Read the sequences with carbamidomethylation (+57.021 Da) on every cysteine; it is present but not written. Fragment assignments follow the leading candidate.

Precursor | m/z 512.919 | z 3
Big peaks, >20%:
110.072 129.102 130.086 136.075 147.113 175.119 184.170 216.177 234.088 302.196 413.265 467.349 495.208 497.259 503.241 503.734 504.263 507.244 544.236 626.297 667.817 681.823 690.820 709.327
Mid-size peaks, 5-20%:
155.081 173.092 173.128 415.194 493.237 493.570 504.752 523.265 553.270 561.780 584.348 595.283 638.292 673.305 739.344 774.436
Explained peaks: [(136.075, "Y immonium"), (175.119, "y1"), (415.194, "b3"), (497.259, "y7^2"), (507.244, "prec-17^3"), (544.236, "b4"), (553.270, "b8^2"), (561.780, "y8^2"), (595.283, "y4"), (626.297, "y9^2"), (673.305, "b10-17^2"), (681.823, "b10^2"), (690.820, "y10^2")]
Ranking: {"REEELREYQER": 0.99}
Formula: C63H101N21O24
Calculated mass: 1535.7328 Da
Explained intensity: 34%
Bonds covered: 7 of 10
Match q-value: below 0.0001
Protein match: Eukaryotic translation initiation factor 3 subunit A (Eif3a, P23116)
Position in protein: 837-847
Protein's organism: Mus musculus
Neutral mass: 1535.735 Da
Order taken from the database: L5-E7, Q9-E10

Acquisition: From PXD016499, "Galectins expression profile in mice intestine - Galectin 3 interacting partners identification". Material from Mus musculus was analysed. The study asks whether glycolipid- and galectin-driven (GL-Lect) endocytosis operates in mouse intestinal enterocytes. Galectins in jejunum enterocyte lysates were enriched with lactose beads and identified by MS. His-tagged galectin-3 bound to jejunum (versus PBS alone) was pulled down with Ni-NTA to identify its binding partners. Recorded for this sample: strain: C57BL/6; material: jejunum enterocytes. Digested with trypsin. How were the ions fragmented? By HCD.